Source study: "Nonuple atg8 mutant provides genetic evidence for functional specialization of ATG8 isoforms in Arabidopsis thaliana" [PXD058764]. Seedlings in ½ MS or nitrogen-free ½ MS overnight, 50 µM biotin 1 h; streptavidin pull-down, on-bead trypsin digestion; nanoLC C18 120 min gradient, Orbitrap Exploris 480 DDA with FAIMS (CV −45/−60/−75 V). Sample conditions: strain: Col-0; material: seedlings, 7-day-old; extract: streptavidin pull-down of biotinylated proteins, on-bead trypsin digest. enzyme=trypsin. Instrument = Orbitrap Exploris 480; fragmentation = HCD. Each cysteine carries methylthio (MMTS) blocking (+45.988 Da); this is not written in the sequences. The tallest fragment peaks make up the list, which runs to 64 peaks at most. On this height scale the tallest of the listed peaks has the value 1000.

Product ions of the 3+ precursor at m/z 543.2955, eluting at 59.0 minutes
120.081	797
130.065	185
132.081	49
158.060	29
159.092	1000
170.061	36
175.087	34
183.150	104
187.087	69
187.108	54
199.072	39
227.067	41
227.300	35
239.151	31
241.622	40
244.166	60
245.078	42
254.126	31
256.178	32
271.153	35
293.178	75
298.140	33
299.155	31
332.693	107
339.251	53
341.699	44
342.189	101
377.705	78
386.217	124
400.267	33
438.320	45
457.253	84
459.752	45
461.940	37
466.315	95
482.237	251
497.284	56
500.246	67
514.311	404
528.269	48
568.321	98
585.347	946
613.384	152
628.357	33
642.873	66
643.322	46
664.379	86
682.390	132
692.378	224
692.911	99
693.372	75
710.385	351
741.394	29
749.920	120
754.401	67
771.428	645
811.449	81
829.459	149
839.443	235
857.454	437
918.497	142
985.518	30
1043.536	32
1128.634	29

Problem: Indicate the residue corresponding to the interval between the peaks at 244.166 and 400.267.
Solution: The residue matching the gap of 156.101 is arginine (R), residue mass 156.101.

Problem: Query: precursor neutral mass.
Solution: 1626.865 Da, where the mass equals 3 times (m/z − 1.00728).

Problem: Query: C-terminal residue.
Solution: K (lysine).

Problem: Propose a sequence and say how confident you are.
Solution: EDVRPIFWANRPK, secure

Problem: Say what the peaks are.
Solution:
159.092 → immonium W
585.347 → y5
120.081 → immonium F
771.428 → y6
857.454 → b7
514.311 → y4
710.385 → b6
482.237 → b4-H2O
839.443 → b7-H2O
692.378 → b6-H2O
829.459 → a7
918.497 → y7
682.390 → a6
386.217 → y6++
749.920 → y12++
342.189 → int. ANR
568.321 → y5-NH3
466.315 → int. VRPI
377.705 → y6-NH3++
293.178 → y5++
500.246 → b4
754.401 → y6-NH3
642.873 → y10++
244.166 → y2
497.284 → y4-NH3
528.269 → int. WANR
459.752 → y7++
245.078 → b2
227.067 → b2-H2O
241.622 → b4-H2O++
461.940 → y11+++
271.153 → int. NR
400.267 → y3
256.178 → int. VR
1043.536 → b8
299.155 → b5++
741.394 → b12++
1128.634 → y9